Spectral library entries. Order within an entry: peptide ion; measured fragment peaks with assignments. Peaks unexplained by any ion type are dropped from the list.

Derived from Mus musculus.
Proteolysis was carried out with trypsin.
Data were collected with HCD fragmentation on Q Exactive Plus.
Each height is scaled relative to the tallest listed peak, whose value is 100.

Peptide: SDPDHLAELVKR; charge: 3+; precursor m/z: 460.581
(110.0716 85) imm H;(175.0715 67) a2;(175.1192 70) y1;(203.0661 52) b2;(303.2134 23) y2;
(350.1458 40) PDH internal;(393.2284 30) y10^3+;(402.2823 36) y3;(483.2979 56) y8^2+;(515.3667 31) y4;
(540.8118 25) y9^2+;(589.3384 48) y10^2+;(644.4089 31) y5;(715.4459 100) y6;(828.5291 52) y7
P(correct): 99%

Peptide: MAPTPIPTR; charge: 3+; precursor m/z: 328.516
(70.0657 90) imm P;(74.0606 6) imm T;(86.0969 100) imm L/I;(104.0530 5) imm M;(171.1128 12) PT-CO internal;
(175.1188 41) y1;(181.0971 7) PT-H2O internal;(199.1073 20) PT internal;(276.1670 6) y2;(300.1371 11) b3;
(373.2191 67) y3;(383.1734 6) b4-H2O;(401.1813 14) b4;(498.2370 5) b5
P(correct): 99%

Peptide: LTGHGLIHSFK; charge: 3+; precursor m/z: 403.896
(84.0813 20) imm K-NH3;(86.0969 100) imm L/I;(110.0715 43) imm H;(120.0810 13) imm F;(129.1022 21) y1-H2O;
(130.0863 11) y1-NH3;(147.1128 19) y1;(167.0929 8) GH-CO internal;(187.1440 16) a2;(195.0877 20) GH internal;
(197.1280 4) b2-H2O;(215.1392 5) b2;(225.0970 5) HS internal;(252.1086 5) GHG internal;(276.1697 4) y2-H2O;
(278.1244 3) TGH-H2O internal;(294.1808 10) y2;(296.1347 7) TGH internal;(353.1563 3) TGHG internal;(381.2137 15) y3;
(421.2583 6) HGLI internal;(466.2404 7) b5;(469.7649 7) y8^2+;(500.2604 4) y4-H2O;(518.2711 12) y4;
(548.8003 6) y10^2+;(579.3233 7) b6;(631.3590 6) y5;(801.4614 24) y7
P(correct): 99%